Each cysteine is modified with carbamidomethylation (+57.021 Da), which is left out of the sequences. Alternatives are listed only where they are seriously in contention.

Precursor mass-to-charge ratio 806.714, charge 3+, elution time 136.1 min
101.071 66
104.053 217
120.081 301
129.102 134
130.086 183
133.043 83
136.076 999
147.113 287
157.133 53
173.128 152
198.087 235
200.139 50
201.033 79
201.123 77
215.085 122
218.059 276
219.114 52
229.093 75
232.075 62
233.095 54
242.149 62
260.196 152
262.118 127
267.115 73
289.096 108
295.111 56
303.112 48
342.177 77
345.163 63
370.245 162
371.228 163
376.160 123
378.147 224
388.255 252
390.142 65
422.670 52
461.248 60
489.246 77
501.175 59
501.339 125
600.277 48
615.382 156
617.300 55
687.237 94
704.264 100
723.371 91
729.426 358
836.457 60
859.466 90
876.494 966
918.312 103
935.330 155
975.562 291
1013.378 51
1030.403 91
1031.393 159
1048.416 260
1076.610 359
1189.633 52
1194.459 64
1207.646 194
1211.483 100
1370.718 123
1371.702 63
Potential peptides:
1. GCATENACALYMTVFNNIQIK | 99%
Modified residues: only the fixed ones
Theoretical neutral mass: 2417.1178 Da
Share of listed intensity explained: 87%
Backbone bonds with an ion: 16 of 20
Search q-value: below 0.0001
Taxon: Mus musculus
Measured neutral mass: 2417.120 Da
Order taken from the database: G1-C2, E5-A7, C8-A9
Fragment ions: Q immonium = 101.07, M immonium = 104.05, F immonium = 120.08, y1-H2O = 129.10, y1-NH3 = 130.09, C(cam) immonium = 133.04, Y immonium = 136.08, y1 = 147.11, int(TV-CO) = 173.13, int(TV) = 201.12, int(MT-H2O) = 215.09, b2 = 218.06, int(NN) = 229.09, int(CA) = 232.08, int(MT) = 233.10, int(IQ) = 242.15, y2 = 260.20, int(FN) = 262.12, int(YM-CO) = 267.12, b3 = 289.10, int(YM) = 295.11, int(ACA) = 303.11, int(NNI) = 342.18, y3-H2O = 370.25, y3-NH3 = 371.23, int(FNN) = 376.16, y3 = 388.26, b4 = 390.14, int(FNNI) = 489.25, b5-H2O = 501.18, y4 = 501.34, y5 = 615.38, b7-NH3 = 687.24, b7 = 704.26, y6 = 729.43, y7-NH3 = 859.47, y7 = 876.49, b9-NH3 = 918.31, b9 = 935.33, y8 = 975.56, b10-H2O = 1030.40, b10-NH3 = 1031.39, b10 = 1048.42, y9 = 1076.61, y10-H2O = 1189.63, b11-NH3 = 1194.46, y10 = 1207.65, b11 = 1211.48, y11 = 1370.72

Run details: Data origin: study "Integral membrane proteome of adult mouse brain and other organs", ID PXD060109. Origin (species): Mus musculus. Enzyme: trypsin.